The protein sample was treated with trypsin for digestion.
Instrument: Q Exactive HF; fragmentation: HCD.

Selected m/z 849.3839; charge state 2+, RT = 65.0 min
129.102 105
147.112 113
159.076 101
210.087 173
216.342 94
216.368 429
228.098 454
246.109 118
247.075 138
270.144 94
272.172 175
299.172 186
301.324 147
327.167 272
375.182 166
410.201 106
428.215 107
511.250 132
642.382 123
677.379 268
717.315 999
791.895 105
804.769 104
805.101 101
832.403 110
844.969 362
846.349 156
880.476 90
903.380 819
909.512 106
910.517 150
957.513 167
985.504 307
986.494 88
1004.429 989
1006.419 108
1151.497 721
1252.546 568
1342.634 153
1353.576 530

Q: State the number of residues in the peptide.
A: Number of residues: 16.

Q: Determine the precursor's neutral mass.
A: Multiplying (m/z − 1.00728) by 2 gives a neutral mass of 1696.753 Da.

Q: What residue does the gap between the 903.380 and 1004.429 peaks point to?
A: The observed gap, 101.049, agrees with the residue mass of threonine (T), 101.048.

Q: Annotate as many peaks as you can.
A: 272.172 [y2 +PR] | 375.182 [y3 +C] | 717.315 [y6 +PNM] | 903.380 [y8 +GE] | 1004.429 [y9 +T] | 1151.497 [y10 +F] | 1252.546 [y11 +T] | 159.076 [b2 +AS] | 246.109 [b3 +S] | 228.098 [b3-H2O] | 327.167 [b4-H2O] | 428.215 [b5-H2O]

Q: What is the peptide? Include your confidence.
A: ASSVTTFTGEPNMCPR - confident, 99%

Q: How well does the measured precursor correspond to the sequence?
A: m/z calculated: 849.3847. Resulting error: -1.0 ppm.